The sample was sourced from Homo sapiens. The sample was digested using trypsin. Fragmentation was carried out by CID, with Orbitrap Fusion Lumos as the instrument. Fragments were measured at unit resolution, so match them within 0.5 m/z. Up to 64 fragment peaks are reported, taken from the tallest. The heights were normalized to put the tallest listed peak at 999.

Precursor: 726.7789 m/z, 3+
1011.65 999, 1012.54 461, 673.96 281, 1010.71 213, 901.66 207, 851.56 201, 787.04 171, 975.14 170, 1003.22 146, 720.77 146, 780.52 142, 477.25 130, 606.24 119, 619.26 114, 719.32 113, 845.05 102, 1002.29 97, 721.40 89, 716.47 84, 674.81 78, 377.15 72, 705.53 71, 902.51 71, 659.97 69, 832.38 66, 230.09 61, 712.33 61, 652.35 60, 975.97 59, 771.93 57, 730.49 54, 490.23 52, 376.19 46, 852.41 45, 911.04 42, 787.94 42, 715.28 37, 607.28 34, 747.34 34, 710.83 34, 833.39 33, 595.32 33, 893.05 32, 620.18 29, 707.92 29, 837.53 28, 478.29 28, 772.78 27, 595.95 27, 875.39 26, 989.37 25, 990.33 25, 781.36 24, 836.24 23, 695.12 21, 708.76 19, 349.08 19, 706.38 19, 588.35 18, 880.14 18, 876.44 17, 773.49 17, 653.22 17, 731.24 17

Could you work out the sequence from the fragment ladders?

A precursor at m/z 726.7789 with charge 3+ means a neutral mass of 2177.315 Da.

y series, read from the C-terminus, beginning at water plus a proton (19.018):
y1 376.19: +357.17 = K(+229.16)
y2 477.25: +101.06 = T
y3 606.24: +128.99 = E
y4 719.32: +113.08 = L/I
y5 832.38: +113.06 = L/I
Between the last y ion and the whole peptide (MH+): 1345.94 = an unread stretch

The b ions, taken from the N-terminus, build up from a proton (1.007):
b1 377.15: +376.14 = F with the terminal +229.16
b2 490.23: +113.08 = L/I
b3 619.26: +129.03 = E
b4 747.34: +128.08 = Q
b5 875.39: +128.05 = Q
b6 989.37: +113.98 = N

Joining the ladders at b 989.37 and y 832.38: 357.58 = K(+229.16)

Match: (tmt)-FLEQQNK(tmt)LLETK(tmt), calculated mass 2177.303 Da. Telling L from I takes more than these masses.

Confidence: very high, 99%
Marked peaks: 376.19 is y1, 377.15 is b1, 477.25 is y2, 478.29 is y2 isotope, 490.23 is b2, 595.32 is y6++, 606.24 is y3, 607.28 is y3 isotope, 619.26 is b3, 620.18 is b3 isotope, 652.35 is y7++, 673.96 is b7++, 716.47 is y8++, 719.32 is y4, 720.77 is prec-H2O+++, 747.34 is b4, 780.52 is y9++, 787.04 is b9++, 832.38 is y5, 833.39 is y5 isotope, 845.05 is y10++, 851.56 is b10++, 875.39 is b5, 876.44 is b5 isotope, 901.66 is y11++, 989.37 is b6